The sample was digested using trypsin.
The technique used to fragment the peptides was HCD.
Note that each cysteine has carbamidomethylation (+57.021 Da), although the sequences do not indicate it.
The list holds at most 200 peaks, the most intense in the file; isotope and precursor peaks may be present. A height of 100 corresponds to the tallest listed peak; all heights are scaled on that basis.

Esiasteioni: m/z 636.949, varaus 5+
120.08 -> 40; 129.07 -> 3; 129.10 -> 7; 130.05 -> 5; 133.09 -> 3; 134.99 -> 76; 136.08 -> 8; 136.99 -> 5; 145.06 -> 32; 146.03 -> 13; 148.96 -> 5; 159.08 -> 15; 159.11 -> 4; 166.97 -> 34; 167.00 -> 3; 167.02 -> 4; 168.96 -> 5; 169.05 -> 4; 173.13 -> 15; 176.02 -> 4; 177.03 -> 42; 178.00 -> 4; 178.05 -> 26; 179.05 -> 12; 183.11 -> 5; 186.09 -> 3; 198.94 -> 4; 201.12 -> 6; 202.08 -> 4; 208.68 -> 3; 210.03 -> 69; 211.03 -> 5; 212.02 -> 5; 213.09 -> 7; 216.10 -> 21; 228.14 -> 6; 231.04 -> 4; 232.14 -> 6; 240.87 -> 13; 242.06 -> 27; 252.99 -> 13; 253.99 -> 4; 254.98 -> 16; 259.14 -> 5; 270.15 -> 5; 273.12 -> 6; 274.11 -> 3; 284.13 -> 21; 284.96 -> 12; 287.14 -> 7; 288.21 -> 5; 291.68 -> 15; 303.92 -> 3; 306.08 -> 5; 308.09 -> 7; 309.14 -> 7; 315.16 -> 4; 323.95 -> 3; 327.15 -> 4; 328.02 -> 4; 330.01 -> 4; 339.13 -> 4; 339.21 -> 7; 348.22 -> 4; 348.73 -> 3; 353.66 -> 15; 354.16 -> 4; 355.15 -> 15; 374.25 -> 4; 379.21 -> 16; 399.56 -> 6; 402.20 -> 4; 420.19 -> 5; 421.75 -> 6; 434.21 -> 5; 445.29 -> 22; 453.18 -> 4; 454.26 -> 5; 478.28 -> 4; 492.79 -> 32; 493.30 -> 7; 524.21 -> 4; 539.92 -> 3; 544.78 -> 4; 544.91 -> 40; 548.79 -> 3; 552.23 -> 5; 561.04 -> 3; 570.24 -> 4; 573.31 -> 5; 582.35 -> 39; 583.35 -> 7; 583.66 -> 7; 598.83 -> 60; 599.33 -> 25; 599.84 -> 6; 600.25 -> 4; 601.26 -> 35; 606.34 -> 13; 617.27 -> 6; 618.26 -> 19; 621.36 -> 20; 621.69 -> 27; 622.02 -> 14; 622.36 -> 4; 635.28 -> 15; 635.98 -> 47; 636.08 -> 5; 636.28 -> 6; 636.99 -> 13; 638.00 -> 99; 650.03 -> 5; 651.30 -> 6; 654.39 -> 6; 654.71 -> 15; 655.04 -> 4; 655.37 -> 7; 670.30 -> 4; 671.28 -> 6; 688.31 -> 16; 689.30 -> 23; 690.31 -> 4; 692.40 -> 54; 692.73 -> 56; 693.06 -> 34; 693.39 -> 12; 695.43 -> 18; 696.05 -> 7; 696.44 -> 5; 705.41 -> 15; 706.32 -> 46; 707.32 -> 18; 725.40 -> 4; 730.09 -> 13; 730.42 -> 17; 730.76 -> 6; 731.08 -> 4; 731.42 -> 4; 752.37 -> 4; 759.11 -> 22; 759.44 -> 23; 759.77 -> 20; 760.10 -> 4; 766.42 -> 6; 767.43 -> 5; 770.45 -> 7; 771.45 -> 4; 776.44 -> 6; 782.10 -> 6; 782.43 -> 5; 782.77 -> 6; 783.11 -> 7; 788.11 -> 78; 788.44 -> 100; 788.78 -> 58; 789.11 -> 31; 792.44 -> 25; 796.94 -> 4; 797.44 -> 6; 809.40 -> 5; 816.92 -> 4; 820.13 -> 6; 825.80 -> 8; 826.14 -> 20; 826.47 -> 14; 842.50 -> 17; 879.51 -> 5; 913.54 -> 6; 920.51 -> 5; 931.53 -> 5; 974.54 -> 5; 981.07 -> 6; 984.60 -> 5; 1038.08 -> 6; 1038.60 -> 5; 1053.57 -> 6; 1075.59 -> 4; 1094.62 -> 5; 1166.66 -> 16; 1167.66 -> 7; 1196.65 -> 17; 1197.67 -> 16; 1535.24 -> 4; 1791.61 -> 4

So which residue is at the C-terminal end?
Lysine, K.

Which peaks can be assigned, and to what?
120.08 [imm F] | 129.07 [int(GA)] | 129.10 [y1-H2O] | 159.08 [b2] | 173.13 [int(LS-CO)] | 183.11 [int(LS-H2O)] | 186.09 [int(NA)] | 201.12 [int(LS)] | 202.08 [int(SN)] | 213.09 [int(PD)] | 216.10 [b3] | 228.14 [int(LN)] | 259.14 [a4] | 273.12 [int(SNA)] | 284.13 [int(PGE)] | 287.14 [b4] | 291.68 [y5^2] | 348.22 [y6^2] | 348.73 [y6^2 iso1] | 374.25 [y3] | 399.56 [y11^3] | 402.20 [int(SSLN)] | 420.19 [int(AFSN)] | 421.75 [y7^2] | 434.21 [b5] | 445.29 [y4] | 492.79 [y9^2] | 493.30 [y9^2 iso1] | 582.35 [y5] | 583.35 [y5 iso1] | 583.66 [y16^3] | 598.83 [y11^2] | 599.33 [y11^2 iso1] | 599.84 [y11^2 iso2] | 617.27 [b7-H2O] | 618.26 [b7-NH3] | 621.36 [y17^3] | 621.69 [y17^3 iso1] | 622.02 [y17^3 iso2] | 622.36 [y17^3 iso3] | 635.28 [b7] | 636.28 [b7 iso1] | 655.37 [y12^2] | 688.31 [b8-H2O] | 689.30 [b8-NH3] | 692.40 [y19^3] | 692.73 [y19^3 iso1] | 693.06 [y19^3 iso2] | 693.39 [y19^3 iso3] | 695.43 [y6] | 696.44 [y6 iso1] | 706.32 [b8] | 707.32 [b8 iso1] | 730.09 [y20^3] | 730.42 [y20^3 iso1] | 730.76 [y20^3 iso2] | 759.11 [y21^3] | 759.44 [y21^3 iso1] | 759.77 [y21^3 iso2] | 760.10 [y21^3 iso3] | 788.11 [y22^3] | 788.44 [y22^3 iso1] | 788.78 [y22^3 iso2] | 789.11 [y22^3 iso3] | 796.94 [y15^2] | 797.44 [y15^2 iso1] | 825.80 [y23^3] | 826.14 [y23^3 iso1] | 826.47 [y23^3 iso2] | 842.50 [y7] | 913.54 [y8] | 931.53 [y17^2] | 981.07 [y18^2] | 1038.08 [y19^2] | 1094.62 [y20^2] | 1196.65 [y11]

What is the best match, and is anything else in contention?
TGGAFSNALSSLNVLRPGEIPDAAFIHAARK, probability 99%

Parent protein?
PAX3- and PAX7-binding protein 1 (PAXBP1, Q9Y5B6), residues 200 to 230.

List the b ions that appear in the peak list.
b2, b3, b4, b5, b7 and b8.